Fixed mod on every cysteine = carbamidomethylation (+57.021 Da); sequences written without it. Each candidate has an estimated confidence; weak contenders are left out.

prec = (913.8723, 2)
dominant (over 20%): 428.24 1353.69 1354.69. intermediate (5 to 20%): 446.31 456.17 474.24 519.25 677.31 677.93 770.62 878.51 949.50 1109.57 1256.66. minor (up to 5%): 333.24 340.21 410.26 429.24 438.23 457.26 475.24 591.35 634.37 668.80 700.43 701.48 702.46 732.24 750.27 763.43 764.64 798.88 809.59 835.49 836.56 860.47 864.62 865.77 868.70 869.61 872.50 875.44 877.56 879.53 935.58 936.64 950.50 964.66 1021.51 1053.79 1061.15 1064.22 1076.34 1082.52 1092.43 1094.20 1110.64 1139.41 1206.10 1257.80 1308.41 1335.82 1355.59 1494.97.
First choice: ETGWPFCADEDWGEK
Confidence: confident
Modifications: only the fixed ones
Formula: C81H107N19O28S
Matched intensity: 72%
Bond coverage: 8 of 14
Measured neutral mass: 1825.730 Da
Ion assignments: 333.24 = y3; 519.25 = y4; 634.37 = y5; 763.43 = y6; 1109.57 = y9; 1256.66 = y10; 1353.69 = y11; 677.31 = y11 2+; 770.62 = y12 2+; 474.24 = b4; 456.17 = b4-H2O; 701.48 = b6-NH3; 446.31 = a4; 878.51 = y7 or b7; 949.50 = y8 or b8; 457.26 = b4-H2O isotope; 475.24 = b4 isotope; 1110.64 = y9 isotope; 1257.80 = y10 isotope; 1354.69 = y11 isotope

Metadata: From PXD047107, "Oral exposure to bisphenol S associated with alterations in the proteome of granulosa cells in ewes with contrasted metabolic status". Material from Ovis aries was analysed. Recorded for this sample: strain: Ile-de-France; material: granulosa cells from preovulatory follicles; fraction: gel band 2. The enzyme used for digestion was trypsin. Analysis was carried out on LTQ Orbitrap Velos. Fragment tolerance: 0.5 m/z.